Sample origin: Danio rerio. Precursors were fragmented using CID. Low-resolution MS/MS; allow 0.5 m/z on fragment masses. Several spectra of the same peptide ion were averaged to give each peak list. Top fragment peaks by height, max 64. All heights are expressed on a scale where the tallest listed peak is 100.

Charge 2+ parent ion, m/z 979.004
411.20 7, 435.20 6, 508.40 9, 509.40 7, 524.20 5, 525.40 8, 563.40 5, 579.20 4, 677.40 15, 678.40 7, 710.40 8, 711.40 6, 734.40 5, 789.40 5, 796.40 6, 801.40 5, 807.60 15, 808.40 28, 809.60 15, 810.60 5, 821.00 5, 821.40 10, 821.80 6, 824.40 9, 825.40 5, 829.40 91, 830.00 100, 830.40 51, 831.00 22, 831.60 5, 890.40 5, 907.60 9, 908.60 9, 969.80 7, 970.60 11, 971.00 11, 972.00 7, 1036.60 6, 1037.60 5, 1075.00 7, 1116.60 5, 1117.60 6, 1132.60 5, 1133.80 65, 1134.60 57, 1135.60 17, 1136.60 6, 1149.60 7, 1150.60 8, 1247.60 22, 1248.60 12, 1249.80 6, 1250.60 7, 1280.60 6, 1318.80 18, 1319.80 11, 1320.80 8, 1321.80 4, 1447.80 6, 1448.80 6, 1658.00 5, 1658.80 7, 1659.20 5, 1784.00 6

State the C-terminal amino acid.
Arginine, R.

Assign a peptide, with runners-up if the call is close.
WLPLEANPEVMNQFLR (confidence 99%)

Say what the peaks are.
y3 435.20
y4 563.40
y5 677.40
y5 isotope 678.40
b6 710.40
a7 796.40
y6 808.40
y6 isotope 809.60
b7 824.40
b7 isotope 825.40
y14(2+) 829.40
y7-NH3 890.40
y7 907.60
y8 1036.60
y9-NH3 1116.60
b10-NH3 1132.60
y9 1133.80
b10 1149.60
y10 1247.60
y10 isotope 1248.60
b11 1280.60
y11 1318.80
y11 isotope 1319.80
y12 1447.80
y12 isotope 1448.80
y14 1658.00